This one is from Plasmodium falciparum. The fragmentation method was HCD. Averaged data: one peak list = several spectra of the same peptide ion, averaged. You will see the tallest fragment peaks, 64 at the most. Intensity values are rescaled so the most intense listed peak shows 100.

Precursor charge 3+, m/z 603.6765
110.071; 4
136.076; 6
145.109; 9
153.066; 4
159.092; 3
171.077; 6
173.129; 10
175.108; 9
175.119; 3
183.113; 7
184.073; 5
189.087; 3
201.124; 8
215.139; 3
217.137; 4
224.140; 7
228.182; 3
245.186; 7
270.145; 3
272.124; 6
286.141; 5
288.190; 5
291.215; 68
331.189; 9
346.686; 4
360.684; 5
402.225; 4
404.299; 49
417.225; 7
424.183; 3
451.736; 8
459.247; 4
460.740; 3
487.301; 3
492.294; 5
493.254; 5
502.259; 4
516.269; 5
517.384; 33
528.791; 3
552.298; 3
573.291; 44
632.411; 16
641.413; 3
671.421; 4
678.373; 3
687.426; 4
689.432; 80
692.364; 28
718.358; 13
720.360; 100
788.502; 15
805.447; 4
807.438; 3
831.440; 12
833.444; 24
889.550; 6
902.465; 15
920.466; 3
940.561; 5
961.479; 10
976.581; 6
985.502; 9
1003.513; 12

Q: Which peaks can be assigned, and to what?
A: b6 720.36, y5 689.43, y1 291.22, y2 404.30, b5 573.29, y3 517.38, a6 692.36, b7 833.44, y4 632.41, y6 788.50, b8-H2O 902.47, b9-H2O 1003.51, LS-CO internal 173.13, whole tag 145.11, b1 331.19, LS internal 201.12, LS-H2O internal 183.11, VGD internal 272.12, y8 976.58, ST-H2O internal 171.08, y7 889.55, GDL internal 286.14, b4 516.27, b2 402.23, b3 459.25, y5-H2O 671.42, a7 805.45, ST internal 189.09, imm(W) 159.09

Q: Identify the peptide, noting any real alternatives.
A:
1. (+144.10)-WAGGGFLSTVGDLLK(+144.10) - near certain

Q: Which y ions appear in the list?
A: y1, y2, y3, y4, y5, y6, y7 and y8.

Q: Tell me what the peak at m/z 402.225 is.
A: The m/z 402.225 peak is b2, meaning the first 2 residues (WA), charge 1+.